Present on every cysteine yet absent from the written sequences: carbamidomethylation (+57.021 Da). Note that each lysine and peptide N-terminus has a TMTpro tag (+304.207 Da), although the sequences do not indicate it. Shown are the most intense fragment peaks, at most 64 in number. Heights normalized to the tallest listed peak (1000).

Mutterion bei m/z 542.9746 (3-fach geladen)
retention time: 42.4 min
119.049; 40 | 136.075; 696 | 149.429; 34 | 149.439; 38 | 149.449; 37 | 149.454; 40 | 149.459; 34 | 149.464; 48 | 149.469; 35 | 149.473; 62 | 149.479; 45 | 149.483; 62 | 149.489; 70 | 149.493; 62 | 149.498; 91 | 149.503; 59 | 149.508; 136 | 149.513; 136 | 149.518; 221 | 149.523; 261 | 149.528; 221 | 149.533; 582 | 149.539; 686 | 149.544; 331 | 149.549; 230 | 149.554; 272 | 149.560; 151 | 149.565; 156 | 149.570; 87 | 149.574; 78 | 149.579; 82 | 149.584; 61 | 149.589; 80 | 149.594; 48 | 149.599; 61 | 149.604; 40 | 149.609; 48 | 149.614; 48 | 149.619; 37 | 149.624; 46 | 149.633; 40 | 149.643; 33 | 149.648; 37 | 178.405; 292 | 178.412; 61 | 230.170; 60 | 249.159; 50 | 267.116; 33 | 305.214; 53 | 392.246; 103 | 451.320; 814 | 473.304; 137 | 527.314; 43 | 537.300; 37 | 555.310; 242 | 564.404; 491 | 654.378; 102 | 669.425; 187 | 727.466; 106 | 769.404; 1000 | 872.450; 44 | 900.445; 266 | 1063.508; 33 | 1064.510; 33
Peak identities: 136.075 imm Y | 305.214 intact tag | 392.246 b1 | 451.320 y1 | 527.314 a2 | 537.300 p-NH3 3+ | 555.310 b2 | 564.404 y2 | 654.378 b3 | 727.466 y3 | 769.404 b4 | 872.450 a5 | 900.445 b5 | 1063.508 b6 | 1064.510 b6 isotope
Top hit: SYVDMYLK 99%
Modified residues: only the fixed ones | Elemental formula: C63[13C]14H121N11[15N]4O20S | Intensity explained: 41% | Precursor neutral mass: 1625.902 Da | Residues the ladder does not order: none

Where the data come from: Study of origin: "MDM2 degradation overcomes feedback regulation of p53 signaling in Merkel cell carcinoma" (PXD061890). The sample was sourced from Homo sapiens. The enzyme used for digestion was trypsin. Setup: Orbitrap Fusion Lumos, HCD.